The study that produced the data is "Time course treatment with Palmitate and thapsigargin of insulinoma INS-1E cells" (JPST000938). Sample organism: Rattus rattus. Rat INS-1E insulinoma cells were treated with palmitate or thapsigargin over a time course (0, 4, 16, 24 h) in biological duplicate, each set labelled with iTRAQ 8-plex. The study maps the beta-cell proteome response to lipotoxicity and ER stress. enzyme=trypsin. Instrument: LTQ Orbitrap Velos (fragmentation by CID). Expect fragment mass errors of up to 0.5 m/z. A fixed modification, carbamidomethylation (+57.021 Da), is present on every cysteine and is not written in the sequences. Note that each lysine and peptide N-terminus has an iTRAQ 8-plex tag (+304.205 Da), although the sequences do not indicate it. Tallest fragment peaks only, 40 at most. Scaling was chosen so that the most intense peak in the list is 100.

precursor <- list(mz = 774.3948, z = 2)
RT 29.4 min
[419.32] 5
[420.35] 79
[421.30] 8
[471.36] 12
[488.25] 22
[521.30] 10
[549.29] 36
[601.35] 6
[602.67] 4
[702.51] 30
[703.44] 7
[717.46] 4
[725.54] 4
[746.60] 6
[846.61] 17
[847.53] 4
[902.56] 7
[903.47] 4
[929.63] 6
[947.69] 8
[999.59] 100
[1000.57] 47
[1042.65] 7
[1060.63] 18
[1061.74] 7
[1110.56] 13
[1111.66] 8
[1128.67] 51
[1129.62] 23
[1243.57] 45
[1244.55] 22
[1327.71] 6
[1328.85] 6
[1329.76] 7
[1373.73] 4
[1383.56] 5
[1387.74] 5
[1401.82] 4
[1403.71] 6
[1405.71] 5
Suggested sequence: DEPAETLPSER
Assignment confidence: 99%
PTMs: only the fixed ones; Elemental formula: C58[13C]7H106N17[15N]O25; Calculated monoisotopic mass: 1546.7782 Da; Intensity explained: 80%; Bond coverage: 8 of 10; Protein match: E3 ubiquitin-protein ligase RAD18 (Rad18, A0JPN0); Precursor neutral mass: 1546.775 Da; Order not shown by the fragments: P8-E10
Interpreted peaks: {"b1": 420.35, "b1 M+1": 421.30, "y4-NH3": 471.36, "y4": 488.25, "a2": 521.30, "b2": 549.29, "y5": 601.35, "y6": 702.51, "y6 M+1": 703.44, "b4": 717.46, "b5": 846.61, "b5 M+1": 847.53, "y8": 902.56, "y8 M+1": 903.47, "b6-H2O": 929.63, "b6": 947.69, "y9": 999.59, "y9 M+1": 1000.57, "b7-H2O": 1042.65, "b7": 1060.63, "b7 M+1": 1061.74, "y10-H2O": 1110.56, "y10": 1128.67, "y10 M+1": 1129.62, "b10": 1373.73}